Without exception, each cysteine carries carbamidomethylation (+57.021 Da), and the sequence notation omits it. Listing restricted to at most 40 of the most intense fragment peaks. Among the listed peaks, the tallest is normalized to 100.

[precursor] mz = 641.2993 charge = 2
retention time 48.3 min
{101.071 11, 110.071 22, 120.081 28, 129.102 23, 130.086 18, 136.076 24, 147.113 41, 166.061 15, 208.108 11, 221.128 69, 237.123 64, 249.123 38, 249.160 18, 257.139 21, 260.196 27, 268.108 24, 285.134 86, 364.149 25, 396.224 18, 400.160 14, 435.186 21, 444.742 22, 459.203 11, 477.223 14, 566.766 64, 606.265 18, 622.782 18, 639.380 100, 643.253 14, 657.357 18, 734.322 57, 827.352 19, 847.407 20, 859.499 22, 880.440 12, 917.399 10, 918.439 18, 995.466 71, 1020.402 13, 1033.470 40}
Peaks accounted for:
477.223: y(4)
606.265: y(5)
734.322: y(6)
847.407: y(7)
918.439: y(8)
1033.470: y(9)
249.123: b(2)
364.149: b(3)
435.186: b(4)
221.128: a(2)
101.071: immonium Q
120.081: immonium F
Best candidate: TFDAIQEACAR [99%]
PTMs: only the fixed ones
Chemical formula: C53H84N16O19S
Calculated monoisotopic mass: 1280.5819 Da
Precursor error: +1.6 ppm
Backbone bonds with an ion: 6 of 10
Measured neutral mass: 1280.584 Da
Cleavage: one end was not made by the enzyme
Residues the ladder does not order: T1-F2, A8-R11

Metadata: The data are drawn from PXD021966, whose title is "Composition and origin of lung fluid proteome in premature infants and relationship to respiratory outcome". Source species: Homo sapiens. Recorded for this sample: material: tracheal aspirate; clinical group: intubated premature infant with lung injury. Digestion of the proteins employed trypsin. Fragmentation: HCD; instrument: Q Exactive.